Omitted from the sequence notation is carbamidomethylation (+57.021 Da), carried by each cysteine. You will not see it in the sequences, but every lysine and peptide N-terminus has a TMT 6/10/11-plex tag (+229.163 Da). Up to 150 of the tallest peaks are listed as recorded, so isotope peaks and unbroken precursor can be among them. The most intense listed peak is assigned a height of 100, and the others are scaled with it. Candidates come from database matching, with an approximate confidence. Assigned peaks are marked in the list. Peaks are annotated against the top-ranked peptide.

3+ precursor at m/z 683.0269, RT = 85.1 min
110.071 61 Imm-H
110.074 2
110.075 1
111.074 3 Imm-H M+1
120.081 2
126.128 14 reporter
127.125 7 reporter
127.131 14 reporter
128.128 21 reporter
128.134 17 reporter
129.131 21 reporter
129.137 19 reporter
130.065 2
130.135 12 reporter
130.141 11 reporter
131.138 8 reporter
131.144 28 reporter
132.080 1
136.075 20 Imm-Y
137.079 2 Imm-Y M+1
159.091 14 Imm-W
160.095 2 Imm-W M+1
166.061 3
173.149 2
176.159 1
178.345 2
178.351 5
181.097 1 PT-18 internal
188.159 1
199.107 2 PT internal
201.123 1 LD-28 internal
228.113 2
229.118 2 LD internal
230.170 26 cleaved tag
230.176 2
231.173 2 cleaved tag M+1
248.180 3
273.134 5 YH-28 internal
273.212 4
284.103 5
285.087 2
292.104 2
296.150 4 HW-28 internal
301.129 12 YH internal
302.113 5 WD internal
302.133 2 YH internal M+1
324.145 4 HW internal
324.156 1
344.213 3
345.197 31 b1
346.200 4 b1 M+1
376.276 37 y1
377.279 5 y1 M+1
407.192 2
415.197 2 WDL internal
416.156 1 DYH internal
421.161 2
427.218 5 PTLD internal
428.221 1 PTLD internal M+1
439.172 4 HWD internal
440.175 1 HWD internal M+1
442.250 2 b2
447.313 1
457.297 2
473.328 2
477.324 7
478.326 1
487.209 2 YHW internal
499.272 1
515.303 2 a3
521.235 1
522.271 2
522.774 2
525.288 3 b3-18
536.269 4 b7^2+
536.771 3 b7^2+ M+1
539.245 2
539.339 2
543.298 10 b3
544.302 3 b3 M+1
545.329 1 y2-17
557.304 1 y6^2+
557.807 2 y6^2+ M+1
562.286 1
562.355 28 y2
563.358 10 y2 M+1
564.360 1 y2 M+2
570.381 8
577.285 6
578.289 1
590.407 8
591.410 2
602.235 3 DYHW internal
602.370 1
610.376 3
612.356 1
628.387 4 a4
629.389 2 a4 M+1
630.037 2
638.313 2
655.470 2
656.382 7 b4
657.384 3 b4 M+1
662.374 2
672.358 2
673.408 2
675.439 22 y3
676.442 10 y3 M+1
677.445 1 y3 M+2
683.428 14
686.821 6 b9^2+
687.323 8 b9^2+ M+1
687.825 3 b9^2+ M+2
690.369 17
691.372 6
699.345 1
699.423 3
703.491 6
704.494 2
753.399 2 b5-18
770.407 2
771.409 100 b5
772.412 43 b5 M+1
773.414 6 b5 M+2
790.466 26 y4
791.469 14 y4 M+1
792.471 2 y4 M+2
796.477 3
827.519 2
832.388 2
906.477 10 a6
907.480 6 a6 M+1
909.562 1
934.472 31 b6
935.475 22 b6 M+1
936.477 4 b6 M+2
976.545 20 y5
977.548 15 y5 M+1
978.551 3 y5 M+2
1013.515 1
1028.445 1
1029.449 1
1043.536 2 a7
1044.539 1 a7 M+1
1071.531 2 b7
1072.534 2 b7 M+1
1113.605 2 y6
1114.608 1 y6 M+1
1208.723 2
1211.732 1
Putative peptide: DPTLDYHWDLWK [firm]
Theoretical neutral mass: 2046.0617 Da
Mass error: -1.4 ppm
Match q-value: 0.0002
Stretches of unproven order: none

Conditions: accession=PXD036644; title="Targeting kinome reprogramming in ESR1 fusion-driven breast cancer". Species in the dataset: Homo sapiens and Mus musculus. The sample: material: patient-derived xenograft tumor; clinical group: ER-positive breast cancer; fraction: 05. Proteins were subjected to digestion with trypsin. The peptide ions were fragmented by HCD; the mass spectrometer was LTQ Orbitrap.